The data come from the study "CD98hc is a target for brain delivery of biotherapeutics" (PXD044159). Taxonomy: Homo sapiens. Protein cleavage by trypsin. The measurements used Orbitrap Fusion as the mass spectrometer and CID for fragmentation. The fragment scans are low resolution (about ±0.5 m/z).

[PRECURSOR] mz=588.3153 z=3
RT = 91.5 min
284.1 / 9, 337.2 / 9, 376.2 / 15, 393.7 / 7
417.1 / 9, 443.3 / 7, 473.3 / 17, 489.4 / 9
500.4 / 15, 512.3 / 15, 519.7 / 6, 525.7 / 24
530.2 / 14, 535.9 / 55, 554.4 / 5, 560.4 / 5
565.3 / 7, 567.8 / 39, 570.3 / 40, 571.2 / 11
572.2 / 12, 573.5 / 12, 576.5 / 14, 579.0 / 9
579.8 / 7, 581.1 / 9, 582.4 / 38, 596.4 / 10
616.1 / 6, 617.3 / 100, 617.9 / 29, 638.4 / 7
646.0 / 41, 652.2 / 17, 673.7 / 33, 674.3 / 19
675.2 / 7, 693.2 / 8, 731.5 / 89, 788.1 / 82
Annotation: {"376.2": "y(1) +K[+229.1629]", "337.2": "y(3)++ +HC[+57.0215]", "393.7": "y(4)++ +I", "443.3": "y(5)++ +V", "500.4": "y(6)++ +N", "535.9": "y(7)++ +A", "617.3": "y(8)++ +Y", "673.7": "y(9)++ +L", "731.5": "y(10)++ +D", "788.1": "y(11)++ +L", "525.7": "y(11)+++", "417.1": "b(4)", "530.2": "b(5) +L", "693.2": "b(6) +Y", "489.4": "b(9)++ +ANV", "284.1": "b(3)-H2O", "512.3": "b(5)-H2O", "582.4": "parent-H2O+++"}
Best candidate: TSLDLYANVIHC[+57.0215]K[+229.1629]
Confidence in the match: 99%
PTMs: carbamidomethylation on C12 and a TMT 6/10/11-plex tag on K13; Precursor error: -2.6 ppm; Intensity explained: 62%; Bonds covered: 10 of 12; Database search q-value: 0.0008; From protein: Isocitrate dehydrogenase [NAD] subunit gamma, mitochondrial (IDH3G, P51553); Location: 137-149; Protein's organism: Homo sapiens